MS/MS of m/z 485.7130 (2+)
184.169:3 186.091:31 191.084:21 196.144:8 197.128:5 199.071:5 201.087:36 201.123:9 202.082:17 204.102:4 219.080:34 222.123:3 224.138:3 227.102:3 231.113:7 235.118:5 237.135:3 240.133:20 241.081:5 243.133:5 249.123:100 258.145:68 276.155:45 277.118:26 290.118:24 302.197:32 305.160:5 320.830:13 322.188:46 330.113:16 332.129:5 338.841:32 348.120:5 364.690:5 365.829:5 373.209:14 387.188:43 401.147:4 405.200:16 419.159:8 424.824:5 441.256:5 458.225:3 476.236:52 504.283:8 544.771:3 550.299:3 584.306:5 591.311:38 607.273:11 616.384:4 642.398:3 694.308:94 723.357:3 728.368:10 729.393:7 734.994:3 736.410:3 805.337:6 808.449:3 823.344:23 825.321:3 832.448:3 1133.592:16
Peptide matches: {"FESMAEEK": "99%"}
Molecular formula: C41H63N9O16S
Explained intensity: 61%
Cleavages seen: 6 of 7
Species: Homo sapiens
Neutral mass: 969.411 Da
Stretches of unproven order: E7-K8
Interpreted peaks: y2 at 276.155; y3 at 405.200; y4 at 476.236; y5 at 607.273; y6 at 694.308; y7 at 823.344; b2 at 277.118; y2-H2O at 258.145; y3-H2O at 387.188; y4-H2O at 458.225; y7-H2O at 805.337; a2 at 249.123; SM-CO internal at 191.084; AE internal at 201.087; SM internal at 219.080; SMA internal at 290.118; ESM-H2O internal at 330.113; MAE internal at 332.129; ESM internal at 348.120; ESMA internal at 419.159

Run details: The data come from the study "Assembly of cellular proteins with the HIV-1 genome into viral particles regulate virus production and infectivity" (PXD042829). Sample origin: Homo sapiens. Sample conditions: strain: SupT1; material: Flag immunoprecipitate from cell lysate. Protease: trypsin. Source instrument: Q Exactive. Multiply charged fragments may be listed at their singly charged m/z, since the data were charge-deconvoluted.